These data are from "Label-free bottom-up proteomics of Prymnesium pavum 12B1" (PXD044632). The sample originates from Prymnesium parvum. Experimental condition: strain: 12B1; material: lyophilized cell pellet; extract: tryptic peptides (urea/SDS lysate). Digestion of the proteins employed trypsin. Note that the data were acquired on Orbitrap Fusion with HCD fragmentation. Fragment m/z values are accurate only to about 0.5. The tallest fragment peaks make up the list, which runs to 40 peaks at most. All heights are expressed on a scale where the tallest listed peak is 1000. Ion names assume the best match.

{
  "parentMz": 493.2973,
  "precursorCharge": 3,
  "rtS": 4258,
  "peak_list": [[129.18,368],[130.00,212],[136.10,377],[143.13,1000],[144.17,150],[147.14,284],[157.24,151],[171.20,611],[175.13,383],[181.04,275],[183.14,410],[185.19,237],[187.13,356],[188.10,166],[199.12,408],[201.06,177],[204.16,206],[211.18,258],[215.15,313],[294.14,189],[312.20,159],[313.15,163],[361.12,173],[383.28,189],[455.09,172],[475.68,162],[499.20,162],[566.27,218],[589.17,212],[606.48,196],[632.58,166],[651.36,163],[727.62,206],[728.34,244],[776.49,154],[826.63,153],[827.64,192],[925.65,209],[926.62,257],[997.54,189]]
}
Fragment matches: 147.14 -> y1 | 204.16 -> y2 | 727.62 -> y7 | 826.63 -> y8 | 925.65 -> y9 | 499.20 -> y10++ | 171.20 -> b2 | 129.18 -> y1-H2O | 187.13 -> y2-NH3 | 143.13 -> a2
Top hit: GLPTIAVVGRPNVGK [0.99]
Mods: none
Formula: C66H116N20O18
Error: -5.1 ppm
Intensity explained: 35%
Backbone bonds with an ion: 7 of 14
Source protein: GTPase Der (AB1Y20_018998, A0AB34JQ18)
Species: Prymnesium parvum
Neutral mass: 1476.870 Da
Order taken from the database: G1-L2, P3-I5, G9-V13